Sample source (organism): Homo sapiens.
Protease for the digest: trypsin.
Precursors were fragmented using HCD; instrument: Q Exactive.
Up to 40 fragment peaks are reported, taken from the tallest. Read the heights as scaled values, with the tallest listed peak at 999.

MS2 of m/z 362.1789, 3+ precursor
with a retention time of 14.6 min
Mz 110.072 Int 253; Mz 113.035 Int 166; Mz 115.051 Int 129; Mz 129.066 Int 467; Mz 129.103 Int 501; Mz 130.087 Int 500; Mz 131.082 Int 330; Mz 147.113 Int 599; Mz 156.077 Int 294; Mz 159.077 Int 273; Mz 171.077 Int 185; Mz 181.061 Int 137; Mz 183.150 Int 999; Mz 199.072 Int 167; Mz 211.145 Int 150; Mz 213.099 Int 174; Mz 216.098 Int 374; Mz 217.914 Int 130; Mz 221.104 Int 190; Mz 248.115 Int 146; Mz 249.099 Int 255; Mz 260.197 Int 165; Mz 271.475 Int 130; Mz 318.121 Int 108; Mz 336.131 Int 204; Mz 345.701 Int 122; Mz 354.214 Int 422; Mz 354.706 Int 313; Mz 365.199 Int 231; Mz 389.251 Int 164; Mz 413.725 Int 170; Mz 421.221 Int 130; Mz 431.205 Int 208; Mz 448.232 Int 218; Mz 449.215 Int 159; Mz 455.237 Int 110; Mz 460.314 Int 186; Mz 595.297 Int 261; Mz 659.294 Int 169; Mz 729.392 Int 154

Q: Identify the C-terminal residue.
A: Histidine (H).

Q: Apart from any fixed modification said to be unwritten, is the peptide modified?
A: Reportable modification: yes; oxidation on M6 and a diglycine remnant of ubiquitin on K7.

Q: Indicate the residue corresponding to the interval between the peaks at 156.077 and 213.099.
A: Spacing 57.022 -> glycine (G), residue mass 57.021.

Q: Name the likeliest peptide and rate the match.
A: TNPIGM[Oxidation]K[GG]GH
Confidence: 99%

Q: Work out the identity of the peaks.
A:
  216.098 b2
  156.077 y1
  595.297 y5-CH4SO
  110.072 Imm-H
  213.099 y2
  659.294 y5
  199.072 b2-NH3
  455.237 y3